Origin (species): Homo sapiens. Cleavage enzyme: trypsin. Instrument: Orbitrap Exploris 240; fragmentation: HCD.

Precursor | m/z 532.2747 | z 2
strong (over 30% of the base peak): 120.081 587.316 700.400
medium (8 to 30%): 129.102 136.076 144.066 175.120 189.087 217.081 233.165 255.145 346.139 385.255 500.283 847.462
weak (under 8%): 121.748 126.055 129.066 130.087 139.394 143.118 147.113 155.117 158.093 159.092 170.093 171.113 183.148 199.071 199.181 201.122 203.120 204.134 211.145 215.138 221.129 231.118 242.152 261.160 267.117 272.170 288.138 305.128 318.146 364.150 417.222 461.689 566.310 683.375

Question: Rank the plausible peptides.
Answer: DTFLSDLPR (prob. 99%)

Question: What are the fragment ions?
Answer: 175.120 [y1 +R], 272.170 [y2 +P], 385.255 [y3 +L], 500.283 [y4 +D], 587.316 [y5 +S], 700.400 [y6 +L], 847.462 [y7 +F], 217.081 [b2 +DT], 364.150 [b3 +F], 158.093 [y1-NH3], 255.145 [y2-NH3], 683.375 [y6-NH3], 199.071 [b2-H2O], 346.139 [b3-H2O], 189.087 [a2], 183.148 [internal-LP-CO], 201.122 [internal-LS], 211.145 [internal-LP], 233.165 [internal-FL-CO], 261.160 [internal-FL], 120.081 [imm. F]

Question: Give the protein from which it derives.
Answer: pre-rRNA 2'-O-ribose RNA methyltransferase FTSJ3 (FTSJ3, Q8IY81), residues 444 to 452.

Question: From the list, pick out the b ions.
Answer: b2 and b3.

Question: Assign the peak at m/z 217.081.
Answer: Ion b2 is the peak at m/z 217.081: the first 2 residues (DT), charge 1+.

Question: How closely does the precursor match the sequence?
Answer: The calculated m/z comes out at 532.2746, for an error of +0.3 ppm.